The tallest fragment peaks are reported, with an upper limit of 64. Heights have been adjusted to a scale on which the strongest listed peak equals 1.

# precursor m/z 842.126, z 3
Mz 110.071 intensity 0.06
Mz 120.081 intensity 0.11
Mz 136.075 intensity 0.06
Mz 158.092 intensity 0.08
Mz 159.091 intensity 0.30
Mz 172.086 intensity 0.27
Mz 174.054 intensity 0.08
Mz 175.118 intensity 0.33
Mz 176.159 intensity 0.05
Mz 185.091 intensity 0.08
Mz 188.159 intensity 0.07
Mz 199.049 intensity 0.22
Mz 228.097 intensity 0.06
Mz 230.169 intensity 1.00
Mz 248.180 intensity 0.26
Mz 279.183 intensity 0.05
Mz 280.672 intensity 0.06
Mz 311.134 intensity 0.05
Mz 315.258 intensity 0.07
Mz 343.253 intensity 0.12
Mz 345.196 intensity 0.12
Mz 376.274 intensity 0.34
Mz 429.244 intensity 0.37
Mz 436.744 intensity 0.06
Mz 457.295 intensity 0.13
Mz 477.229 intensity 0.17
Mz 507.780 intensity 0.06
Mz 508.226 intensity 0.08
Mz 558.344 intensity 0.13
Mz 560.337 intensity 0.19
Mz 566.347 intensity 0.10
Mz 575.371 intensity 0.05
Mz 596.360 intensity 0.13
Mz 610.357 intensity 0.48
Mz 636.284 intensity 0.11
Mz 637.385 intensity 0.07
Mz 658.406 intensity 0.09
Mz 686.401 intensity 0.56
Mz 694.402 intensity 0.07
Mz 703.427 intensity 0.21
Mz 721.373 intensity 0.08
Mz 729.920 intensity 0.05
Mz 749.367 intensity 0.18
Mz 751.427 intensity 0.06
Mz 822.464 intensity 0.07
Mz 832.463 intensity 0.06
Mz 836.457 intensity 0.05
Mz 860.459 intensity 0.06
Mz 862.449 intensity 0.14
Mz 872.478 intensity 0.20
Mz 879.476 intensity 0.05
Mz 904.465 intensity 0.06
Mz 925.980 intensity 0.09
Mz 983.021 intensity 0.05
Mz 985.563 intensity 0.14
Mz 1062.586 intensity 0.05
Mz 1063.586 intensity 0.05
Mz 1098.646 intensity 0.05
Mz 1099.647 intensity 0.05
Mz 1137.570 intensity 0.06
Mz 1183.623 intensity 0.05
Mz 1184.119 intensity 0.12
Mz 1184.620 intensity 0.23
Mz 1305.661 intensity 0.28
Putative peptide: (tmt)-DM(diox)AGLLK(tmt)PAAC(cam)TMLVSSLR
Estimated probability: 90%
PTMs: a TMT 6/10/11-plex tag on the N-terminus, dioxidation on M2, a TMT 6/10/11-plex tag on K7 and carbamidomethylation on C11; Theoretical neutral mass: 2523.3629 Da; Explained intensity: 35%; Backbone bonds with an ion: 11 of 18; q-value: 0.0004; Precursor neutral mass: 2523.356 Da; Residues whose order the peaks leave open: A3-G4, P8-A9, C11-T12, L14-L18
Peak assignments: y1-17 = 158.092, y1 = 175.118, intact tag = 230.169, b1 = 345.196, b2 = 508.226, b7^2 = 610.357, b4 = 636.284, b9^2 = 694.402, a5 = 721.373, b10^2 = 729.920, b5 = 749.367, prec-17^3 = 836.457, b12^2 = 860.459, b6 = 862.449, b13^2 = 925.980, y10 = 1137.570, y12 = 1305.661

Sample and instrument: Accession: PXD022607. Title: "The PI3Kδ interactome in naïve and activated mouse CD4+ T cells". The sample is from Mus musculus. Recorded for this sample: material: CD4+ T cell blasts; extract: streptavidin affinity purification; mixed: p110δ-AviTag vs control pull-down, unstimulated vs TCR-stimulated. Cleavage enzyme: trypsin. Instrument: Q Exactive Plus (fragmentation by HCD).